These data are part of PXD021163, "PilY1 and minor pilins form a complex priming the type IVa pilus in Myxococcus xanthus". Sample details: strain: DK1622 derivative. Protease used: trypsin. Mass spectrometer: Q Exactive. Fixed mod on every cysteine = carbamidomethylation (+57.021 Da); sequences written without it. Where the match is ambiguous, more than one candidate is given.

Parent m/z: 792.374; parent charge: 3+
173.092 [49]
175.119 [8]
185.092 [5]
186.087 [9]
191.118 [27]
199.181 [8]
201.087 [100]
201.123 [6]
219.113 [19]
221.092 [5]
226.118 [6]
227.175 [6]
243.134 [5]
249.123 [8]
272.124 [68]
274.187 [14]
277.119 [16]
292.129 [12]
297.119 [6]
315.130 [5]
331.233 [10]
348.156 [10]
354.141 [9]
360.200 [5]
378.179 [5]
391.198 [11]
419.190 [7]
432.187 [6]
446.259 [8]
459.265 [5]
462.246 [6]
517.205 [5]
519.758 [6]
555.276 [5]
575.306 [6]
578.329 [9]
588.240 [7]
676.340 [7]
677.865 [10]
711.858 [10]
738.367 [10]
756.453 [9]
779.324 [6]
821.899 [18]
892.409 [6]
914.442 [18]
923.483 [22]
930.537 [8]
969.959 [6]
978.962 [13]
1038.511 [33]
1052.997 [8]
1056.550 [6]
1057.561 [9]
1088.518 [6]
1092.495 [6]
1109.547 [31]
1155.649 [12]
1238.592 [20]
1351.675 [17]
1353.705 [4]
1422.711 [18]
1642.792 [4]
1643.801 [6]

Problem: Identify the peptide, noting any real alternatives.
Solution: AEAFEGQGYALEADGKYEDAIK - confident

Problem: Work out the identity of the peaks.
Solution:
173.092  a2
186.087  int. GQ
191.118  int. AF-CO
201.087  b2
219.113  int. AF
221.092  int. GY
243.134  int. LE
249.123  int. FE-CO
272.124  b3
277.119  int. FE
292.129  int. GYA
297.119  int. EGQ-H2O
315.130  int. EGQ
331.233  y3
348.156  int. EAF
391.198  a4
419.190  b4
446.259  y4
462.246  y8 2+
519.758  y9 2+
555.276  y10 2+
575.306  y5
676.340  y12 2+
711.858  y13 2+
738.367  y6
821.899  y15 2+
914.442  y17 2+
923.483  y8
969.959  y18-H2O 2+
978.962  y18 2+
1038.511  y9
1109.547  y10
1238.592  y11
1351.675  y12
1422.711  y13
1642.792  y15
1643.801  y15 13C

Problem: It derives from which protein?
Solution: Uncharacterized protein (MXAN_3767, Q1D5X4), residues 163 to 184.

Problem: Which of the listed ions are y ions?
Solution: y3, y4, y5, y6, y8, y9, y10, y11, y12, y13, y15, y17 and y18.